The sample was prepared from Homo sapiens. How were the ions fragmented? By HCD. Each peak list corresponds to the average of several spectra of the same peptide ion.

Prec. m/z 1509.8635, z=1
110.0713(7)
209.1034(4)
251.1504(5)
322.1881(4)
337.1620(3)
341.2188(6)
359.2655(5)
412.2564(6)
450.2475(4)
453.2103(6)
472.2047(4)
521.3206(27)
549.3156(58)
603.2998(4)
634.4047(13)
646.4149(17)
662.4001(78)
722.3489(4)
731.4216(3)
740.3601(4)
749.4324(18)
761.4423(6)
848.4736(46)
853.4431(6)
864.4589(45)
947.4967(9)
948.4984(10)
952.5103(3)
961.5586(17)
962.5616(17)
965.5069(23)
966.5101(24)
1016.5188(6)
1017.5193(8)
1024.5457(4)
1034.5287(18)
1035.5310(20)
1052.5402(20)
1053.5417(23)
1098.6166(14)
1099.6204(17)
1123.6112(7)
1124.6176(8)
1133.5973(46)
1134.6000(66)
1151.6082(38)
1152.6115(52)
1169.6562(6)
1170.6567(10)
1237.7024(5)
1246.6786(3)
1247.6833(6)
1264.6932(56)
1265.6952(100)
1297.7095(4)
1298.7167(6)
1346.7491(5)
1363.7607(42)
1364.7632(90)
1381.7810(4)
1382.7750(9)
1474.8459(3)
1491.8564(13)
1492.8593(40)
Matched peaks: immonium H = 110.0713; AH internal = 209.1034; HI internal = 251.1504; AHI internal = 322.1881; QAH internal = 337.1620; b3 = 341.2188; y3 = 359.2655; b4 = 412.2564; LQAH internal = 450.2475; HISD internal = 453.2103; a5 = 521.3206; b5 = 549.3156; a6 = 634.4047; y6 = 646.4149; b6 = 662.4001; b7-H2O = 731.4216; b7 = 749.4324; y7 = 761.4423; y8 = 848.4736; b8 = 864.4589; b9-H2O = 947.4967; b9-H2O iso1 = 948.4984; y9 = 961.5586; y9 iso1 = 962.5616; b9 = 965.5069; b9 iso1 = 966.5101; a10 = 1024.5457; b10-H2O = 1034.5287; b10-H2O iso1 = 1035.5310; b10 = 1052.5402; b10 iso1 = 1053.5417; y10 = 1098.6166; y10 iso1 = 1099.6204; a11 = 1123.6112; a11 iso1 = 1124.6176; b11-H2O = 1133.5973; b11 = 1151.6082; b11 iso1 = 1152.6115; y11 = 1169.6562; b12-H2O = 1246.6786; b12 = 1264.6932; y12 = 1297.7095; b13 = 1363.7607; precursor-H2O = 1491.8564
First choice: VLQAHISDTSVIVK, very strong, 99%
Mods: none
Formula: C67H116N18O21
Theoretical neutral mass: 1508.8562 Da
Cleavages seen: 12 of 13
Organism: Homo sapiens